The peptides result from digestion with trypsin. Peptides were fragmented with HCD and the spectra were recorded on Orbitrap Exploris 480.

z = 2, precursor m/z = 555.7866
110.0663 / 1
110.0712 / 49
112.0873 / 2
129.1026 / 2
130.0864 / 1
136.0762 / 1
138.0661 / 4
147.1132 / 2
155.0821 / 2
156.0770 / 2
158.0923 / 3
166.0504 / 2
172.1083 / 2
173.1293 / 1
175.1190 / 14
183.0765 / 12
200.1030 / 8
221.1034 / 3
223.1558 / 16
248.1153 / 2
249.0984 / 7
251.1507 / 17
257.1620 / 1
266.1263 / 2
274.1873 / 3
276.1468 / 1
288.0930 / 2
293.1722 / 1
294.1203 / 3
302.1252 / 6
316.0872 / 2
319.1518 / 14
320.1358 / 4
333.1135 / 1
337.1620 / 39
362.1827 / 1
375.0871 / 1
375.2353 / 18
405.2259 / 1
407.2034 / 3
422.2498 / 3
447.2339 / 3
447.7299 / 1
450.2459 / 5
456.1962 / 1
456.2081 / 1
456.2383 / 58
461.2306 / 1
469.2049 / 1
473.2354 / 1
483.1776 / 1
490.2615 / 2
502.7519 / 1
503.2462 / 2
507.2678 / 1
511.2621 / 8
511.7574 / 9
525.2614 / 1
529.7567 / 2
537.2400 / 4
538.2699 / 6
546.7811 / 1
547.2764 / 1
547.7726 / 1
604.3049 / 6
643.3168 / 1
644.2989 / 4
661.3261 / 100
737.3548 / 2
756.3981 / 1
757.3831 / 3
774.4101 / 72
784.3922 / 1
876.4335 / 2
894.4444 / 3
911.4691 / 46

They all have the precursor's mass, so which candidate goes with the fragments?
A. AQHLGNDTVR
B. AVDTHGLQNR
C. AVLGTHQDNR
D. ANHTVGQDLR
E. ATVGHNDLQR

AQHLGNDTVR, choice A. Count the b and y ions that match: 13 for A, 1 for B, 1 for C, 1 for D and 1 for E.

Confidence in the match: near certain, 99%
Assignments: 110.07 immonium H; 112.09 immonium R-NH3; 158.09 y1-NH3+; 172.11 a2+; 175.12 y1+; 183.08 b2-NH3+; 200.10 b2+; 223.16 int(HL-CO); 251.15 int(HL); 257.16 y2-NH3+; 266.13 int(QH); 274.19 y2+; 319.15 b3-H2O+; 320.14 b3-NH3+; 337.16 b3+; 375.24 y3+; 422.25 a4+; 447.23 y8-H2O++; 447.73 y8-NH3++; 450.25 b4+; 456.24 y8++; 473.24 y4-NH3+; 490.26 y4+; 507.27 b5+; 511.26 y9-H2O++; 511.76 y9-NH3++; 546.78 prec-H2O++; 547.28 prec-NH3++; 604.30 y5+; 643.32 y6-H2O+; 644.30 y6-NH3+; 661.33 y6+; 756.40 y7-H2O+; 757.38 y7-NH3+; 774.41 y7+; 894.44 y8-NH3+; 911.47 y8+